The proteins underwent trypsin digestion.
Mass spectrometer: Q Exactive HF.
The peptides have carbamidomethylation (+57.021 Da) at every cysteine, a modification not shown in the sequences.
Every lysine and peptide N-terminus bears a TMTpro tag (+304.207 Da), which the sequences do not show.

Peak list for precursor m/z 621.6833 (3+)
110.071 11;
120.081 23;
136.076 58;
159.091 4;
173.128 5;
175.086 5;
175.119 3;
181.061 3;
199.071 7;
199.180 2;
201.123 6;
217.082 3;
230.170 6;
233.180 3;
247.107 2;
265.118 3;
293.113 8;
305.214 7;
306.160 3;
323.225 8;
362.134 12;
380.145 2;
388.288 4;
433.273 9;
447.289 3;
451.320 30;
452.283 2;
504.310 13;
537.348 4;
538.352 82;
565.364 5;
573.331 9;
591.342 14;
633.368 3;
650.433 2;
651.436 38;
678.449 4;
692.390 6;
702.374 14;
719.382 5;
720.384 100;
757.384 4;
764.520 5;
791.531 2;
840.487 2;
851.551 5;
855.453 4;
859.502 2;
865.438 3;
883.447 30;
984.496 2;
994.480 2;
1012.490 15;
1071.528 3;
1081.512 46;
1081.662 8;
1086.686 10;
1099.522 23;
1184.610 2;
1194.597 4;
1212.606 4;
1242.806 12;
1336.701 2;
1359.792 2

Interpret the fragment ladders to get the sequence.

Precursor m/z 621.6833 at 3+ works out to 1862.028 Da neutral mass.

The y series goes from the C-terminus, and its starting value is water plus a proton (19.018):
y1 451.320: +432.302 = K(+304.21)
y2 538.352: +87.032 = S
y3 651.436: +113.084 = L/I
y4 764.520: +113.084 = L/I
y5 851.551: +87.031 = S
What remains between the final y ion and the whole peptide (MH+)? 1011.48 = an unread stretch

In the b series, reading runs from the N-terminus and begins at a proton (1.007):
b1 433.273: +432.266 = Q with the terminal +304.21
b2 504.310: +71.037 = A
b3 591.342: +87.032 = S
b4 720.384: +129.042 = E
b5 883.447: +163.063 = Y
b6 1012.490: +129.043 = E
b7 1099.522: +87.032 = S
b8 1212.606: +113.084 = L/I
Taking water and the last b ion from MH+ leaves 632.42 = an unread stretch

Record: peptide QASEYESLISK, matched; mass 1862.028 Da, calculated. These steps cannot tell L from I.

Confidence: 99%
Peak labels: 451.320 (y1) | 538.352 (y2) | 651.436 (y3) | 764.520 (y4) | 851.551 (y5) | 433.273 (b1) | 504.310 (b2) | 591.342 (b3) | 720.384 (b4) | 883.447 (b5) | 1012.490 (b6) | 1099.522 (b7) | 1212.606 (b8) | 573.331 (b3-H2O) | 702.374 (b4-H2O) | 865.438 (b5-H2O) | 994.480 (b6-H2O) | 1081.512 (b7-H2O) | 1194.597 (b8-H2O) | 692.390 (a4) | 855.453 (a5) | 984.496 (a6) | 1071.528 (a7) | 1184.610 (a8) | 173.128 (SL-CO internal) | 199.071 (SE-H2O internal) | 201.123 (SL internal) | 217.082 (SE internal) | 265.118 (EY-CO internal) | 293.113 (EY internal) | 362.134 (SEY-H2O internal) | 380.145 (SEY internal) | 136.076 (imm(Y)) | 305.214 (cleaved tag)